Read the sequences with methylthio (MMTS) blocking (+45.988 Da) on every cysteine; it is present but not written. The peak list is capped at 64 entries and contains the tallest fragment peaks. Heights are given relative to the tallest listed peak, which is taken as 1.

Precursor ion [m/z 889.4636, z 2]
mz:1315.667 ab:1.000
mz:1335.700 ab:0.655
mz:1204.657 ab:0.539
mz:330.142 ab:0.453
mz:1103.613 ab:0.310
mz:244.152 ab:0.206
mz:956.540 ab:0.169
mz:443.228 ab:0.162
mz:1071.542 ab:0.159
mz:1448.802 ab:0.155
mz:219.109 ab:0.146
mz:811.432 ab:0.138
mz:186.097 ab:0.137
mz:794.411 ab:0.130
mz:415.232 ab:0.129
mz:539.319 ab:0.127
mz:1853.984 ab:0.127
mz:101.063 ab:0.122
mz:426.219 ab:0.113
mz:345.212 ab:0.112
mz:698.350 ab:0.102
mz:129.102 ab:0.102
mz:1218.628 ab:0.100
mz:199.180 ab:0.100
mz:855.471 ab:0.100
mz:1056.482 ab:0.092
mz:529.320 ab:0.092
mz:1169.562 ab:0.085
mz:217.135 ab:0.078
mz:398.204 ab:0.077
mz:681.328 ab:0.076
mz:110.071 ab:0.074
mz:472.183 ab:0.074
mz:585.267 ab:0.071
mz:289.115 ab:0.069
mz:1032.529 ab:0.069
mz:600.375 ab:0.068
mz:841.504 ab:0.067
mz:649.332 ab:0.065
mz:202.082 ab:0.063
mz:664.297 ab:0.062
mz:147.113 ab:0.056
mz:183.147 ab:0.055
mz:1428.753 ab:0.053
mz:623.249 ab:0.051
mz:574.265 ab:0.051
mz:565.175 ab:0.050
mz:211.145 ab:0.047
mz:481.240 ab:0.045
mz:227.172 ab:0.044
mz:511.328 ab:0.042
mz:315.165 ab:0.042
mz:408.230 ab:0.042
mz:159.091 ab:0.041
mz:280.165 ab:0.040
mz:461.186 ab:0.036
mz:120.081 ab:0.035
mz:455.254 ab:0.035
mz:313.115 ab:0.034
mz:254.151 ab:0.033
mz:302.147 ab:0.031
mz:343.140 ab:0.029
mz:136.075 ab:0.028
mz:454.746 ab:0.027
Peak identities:
120.081	F immonium
129.102	y(1)-H2O
147.113	y(1)
202.082	b(3)
302.147	a(4)
313.115	b(4)-NH3
330.142	b(4)
345.212	y(3)
415.232	a(5)
443.228	b(5)
511.328	y(5)-H2O
574.265	b(6)
600.375	y(6)
841.504	y(8)
956.540	y(9)
1103.613	y(10)
1204.657	y(11)
1335.700	y(12)
1448.802	y(13)
Assignment: SGGQIMTFDQLALATPK
Confidence in the match: near certain, 99%
Formula: C78H128N20O25S
Calculated monoisotopic mass: 1776.9080 Da
Bonds covered: 10 of 16
Source protein: 60S ribosomal protein L18 (EOD39_20348, A0A444UVN8)
Measured neutral mass: 1776.913 Da
Order not fixed by the main ion series: S1-G3, Q10-L11, A12-A14, T15-P16

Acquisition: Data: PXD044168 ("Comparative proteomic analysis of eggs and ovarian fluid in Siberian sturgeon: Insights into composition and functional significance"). The sample under study is from Acipenser baerii. Digestion enzyme: trypsin. MS used: Orbitrap Exploris 480.